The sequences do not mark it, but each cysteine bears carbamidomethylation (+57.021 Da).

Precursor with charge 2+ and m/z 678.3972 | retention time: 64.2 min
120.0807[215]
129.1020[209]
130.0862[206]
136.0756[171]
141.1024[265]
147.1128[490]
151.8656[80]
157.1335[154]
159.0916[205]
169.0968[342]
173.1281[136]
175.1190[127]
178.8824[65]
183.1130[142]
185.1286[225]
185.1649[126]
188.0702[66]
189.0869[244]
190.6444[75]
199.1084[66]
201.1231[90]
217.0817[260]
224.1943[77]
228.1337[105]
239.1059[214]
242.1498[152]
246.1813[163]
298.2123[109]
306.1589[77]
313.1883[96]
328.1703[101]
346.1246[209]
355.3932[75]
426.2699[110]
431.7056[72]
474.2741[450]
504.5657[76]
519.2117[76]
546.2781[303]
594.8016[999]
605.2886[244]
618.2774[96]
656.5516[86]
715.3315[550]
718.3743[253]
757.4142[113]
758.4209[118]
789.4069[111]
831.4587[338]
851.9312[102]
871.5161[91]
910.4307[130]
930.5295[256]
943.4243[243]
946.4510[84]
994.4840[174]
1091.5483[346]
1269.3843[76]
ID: IALQVLISNQEK (confident)
Formula: C60H106N16O19 | Error: -1.6 ppm | Organism: Homo sapiens | Precursor neutral mass: 1354.780 Da | Termini: one end was not made by the enzyme | Order not fixed by the main ion series: I1-A2, S8-E11
Annotated peaks: y_1-H2O at 129.1020, y_1-NH3 at 130.0862, y_1 at 147.1128, a_2 at 157.1335, b_2 at 185.1286, b_3 at 298.2123, int. ALQ at 313.1883, b_4 at 426.2699, y_5 at 605.2886, y_6 at 718.3743, y_7 at 831.4587, y_8 at 930.5295

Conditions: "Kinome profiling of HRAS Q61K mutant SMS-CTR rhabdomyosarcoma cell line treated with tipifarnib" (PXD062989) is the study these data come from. Source organism: Homo sapiens. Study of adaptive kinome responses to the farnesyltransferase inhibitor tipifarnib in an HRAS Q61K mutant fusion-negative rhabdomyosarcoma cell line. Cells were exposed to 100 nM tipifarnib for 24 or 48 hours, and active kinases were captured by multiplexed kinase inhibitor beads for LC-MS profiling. Sample details: strain: SMS-CTR; material: rhabdomyosarcoma cell line; genotype: HRAS Q61K mutant; extract: multiplexed kinase inhibitor bead enrichment. Peptides were generated by digestion with trypsin. Acquired on Q Exactive HF with HCD.